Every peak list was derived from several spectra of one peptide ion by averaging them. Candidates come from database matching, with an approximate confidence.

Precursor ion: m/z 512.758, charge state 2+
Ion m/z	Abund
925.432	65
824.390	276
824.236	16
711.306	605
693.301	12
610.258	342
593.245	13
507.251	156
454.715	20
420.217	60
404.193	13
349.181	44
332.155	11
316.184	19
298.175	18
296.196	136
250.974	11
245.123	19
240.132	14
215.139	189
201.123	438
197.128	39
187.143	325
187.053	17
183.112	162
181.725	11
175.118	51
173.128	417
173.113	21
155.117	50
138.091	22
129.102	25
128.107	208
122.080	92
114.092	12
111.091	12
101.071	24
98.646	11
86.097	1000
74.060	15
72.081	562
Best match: VTITCSASSR
Probability: 0.99
PTMs: none
Cleavages seen: 8 of 9
Residues the ladder does not order: none
Peak labels:
86.10 L/I immonium
711.31 y7
72.08 V immonium
201.12 b2
173.13 a2
610.26 y6
187.14 int TI-CO
824.39 y8
215.14 int TI
183.11 b2-H2O
507.25 y5
296.20 b3-H2O
925.43 y9
420.22 y4
175.12 y1
349.18 y3
197.13 int TI-H2O
245.12 y2-NH3
316.18 int TIT
298.18 int TIT-H2O
74.06 T immonium
693.30 y7-H2O
332.16 y3-NH3

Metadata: Frag. method: HCD.